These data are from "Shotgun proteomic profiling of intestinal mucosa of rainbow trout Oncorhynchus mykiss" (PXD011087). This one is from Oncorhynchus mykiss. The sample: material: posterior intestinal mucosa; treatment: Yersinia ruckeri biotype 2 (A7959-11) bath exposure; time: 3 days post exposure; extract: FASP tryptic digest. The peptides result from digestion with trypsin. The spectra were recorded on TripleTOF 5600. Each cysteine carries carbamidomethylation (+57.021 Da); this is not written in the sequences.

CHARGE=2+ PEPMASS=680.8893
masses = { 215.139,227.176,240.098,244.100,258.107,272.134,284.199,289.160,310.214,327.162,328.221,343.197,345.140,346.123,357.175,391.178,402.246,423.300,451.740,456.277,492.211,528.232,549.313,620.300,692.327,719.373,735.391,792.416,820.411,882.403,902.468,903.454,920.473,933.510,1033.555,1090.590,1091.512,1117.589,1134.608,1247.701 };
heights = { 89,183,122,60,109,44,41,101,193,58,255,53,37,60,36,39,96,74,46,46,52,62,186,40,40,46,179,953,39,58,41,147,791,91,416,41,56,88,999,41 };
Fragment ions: y2 289.160, y3 402.246, y4 549.313, y5 735.391, y6 792.416, y7 920.473, y8 1033.555, y9 1134.608, y10 1247.701, b2 227.176, b3 328.221, y2-NH3 272.134, y7-NH3 903.454, y9-NH3 1117.589, b3-H2O 310.214, b4-H2O 423.300, int. IT 215.139, int. TLQ 343.197, int. GWF 391.178
Putative peptide: LITLQGWFINR (high)
Monoisotopic mass: 1359.7663 Da; Matched intensity: 81%; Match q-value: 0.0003